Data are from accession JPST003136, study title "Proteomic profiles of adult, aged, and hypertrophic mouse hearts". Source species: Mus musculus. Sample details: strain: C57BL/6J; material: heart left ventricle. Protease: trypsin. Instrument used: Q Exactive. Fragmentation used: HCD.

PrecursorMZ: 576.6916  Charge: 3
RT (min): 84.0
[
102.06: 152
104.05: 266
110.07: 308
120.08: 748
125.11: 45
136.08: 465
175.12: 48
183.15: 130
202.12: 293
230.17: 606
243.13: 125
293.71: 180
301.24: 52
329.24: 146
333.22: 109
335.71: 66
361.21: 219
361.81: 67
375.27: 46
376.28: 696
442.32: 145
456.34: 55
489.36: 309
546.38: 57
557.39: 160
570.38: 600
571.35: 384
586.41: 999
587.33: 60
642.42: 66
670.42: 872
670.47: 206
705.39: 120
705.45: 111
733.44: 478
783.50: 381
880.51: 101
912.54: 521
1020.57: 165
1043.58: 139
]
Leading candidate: (tmt)-MPIVLEMVPLK(tmt)
Match confidence: 99%
Mods: a TMT 6/10/11-plex tag on the N-terminus and a TMT 6/10/11-plex tag on K11; Chemical formula: C75[13C]8H144N14[15N]2O18S2; Theoretical neutral mass: 1727.0495 Da; Precursor error: +2.0 ppm; Share of listed intensity explained: 56%; Bonds covered: 9 of 10; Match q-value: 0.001; Observed mass: 1727.053 Da; Peptide ends: one end was not made by the enzyme; Order not fixed by the main ion series: P2-I3
Fragment ions:
376.28	y1
489.36	y2
586.41	y3
293.71	y3++
361.21	b1
571.35	b3
670.42	b4
783.50	b5
912.54	b6
1043.58	b7
333.22	a1
642.42	a4
243.13	int LE
102.06	E immonium
104.05	M immonium
230.17	whole tag